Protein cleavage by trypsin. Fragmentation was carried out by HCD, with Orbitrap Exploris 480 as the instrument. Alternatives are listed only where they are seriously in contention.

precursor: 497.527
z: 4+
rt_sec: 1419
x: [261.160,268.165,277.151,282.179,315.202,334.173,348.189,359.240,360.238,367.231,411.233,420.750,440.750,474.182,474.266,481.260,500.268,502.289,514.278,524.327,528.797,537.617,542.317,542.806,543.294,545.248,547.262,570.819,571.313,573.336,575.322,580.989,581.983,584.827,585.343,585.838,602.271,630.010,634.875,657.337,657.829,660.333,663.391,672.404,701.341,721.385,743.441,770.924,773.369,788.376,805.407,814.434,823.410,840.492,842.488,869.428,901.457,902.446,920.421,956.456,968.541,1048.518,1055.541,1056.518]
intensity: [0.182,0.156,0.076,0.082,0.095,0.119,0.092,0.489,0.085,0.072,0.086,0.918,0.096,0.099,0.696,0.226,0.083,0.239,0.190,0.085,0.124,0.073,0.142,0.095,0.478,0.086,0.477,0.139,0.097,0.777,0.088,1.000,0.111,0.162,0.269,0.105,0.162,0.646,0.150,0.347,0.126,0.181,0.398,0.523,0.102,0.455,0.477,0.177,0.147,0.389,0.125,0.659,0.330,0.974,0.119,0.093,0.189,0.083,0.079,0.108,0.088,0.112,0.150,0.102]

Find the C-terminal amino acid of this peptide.
Arginine (R)

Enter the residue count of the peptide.
Its length is 18 residues.

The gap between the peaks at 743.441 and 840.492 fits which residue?
A residue mass of 97.053, that of proline (P), matches the observed gap of 97.051.

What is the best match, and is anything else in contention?
VFISVKDDDKPAVVDLAR
Reliability: 0.99
Close rivals: none

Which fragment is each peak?
261.160 -> int. FI, 268.165 -> int. PAV, 315.202 -> int. SVK, 348.189 -> int. FIS, 359.240 -> y3, 367.231 -> int. PAVV, 420.750 -> y8^2+, 474.182 -> int. KDDD, 474.266 -> y4, 481.260 -> y13^3+, 514.278 -> y14^3+, 542.317 -> y10^2+, 543.294 -> y15^3+, 573.336 -> y5, 580.989 -> y16^3+, 630.010 -> y17^3+, 657.337 -> y12^2+, 672.404 -> y6, 721.385 -> y13^2+, 743.441 -> y7, 770.924 -> y14^2+, 814.434 -> y15^2+, 840.492 -> y8

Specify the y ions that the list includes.
y3, y4, y5, y6, y7, y8, y10, y12, y13, y14, y15, y16 and y17.

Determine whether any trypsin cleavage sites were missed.
Cleavage was missed after K6, for a total of 1.

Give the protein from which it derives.
Carbamoyl phosphate synthase large chain (carB, Q1D6Y8), residues 946 to 963.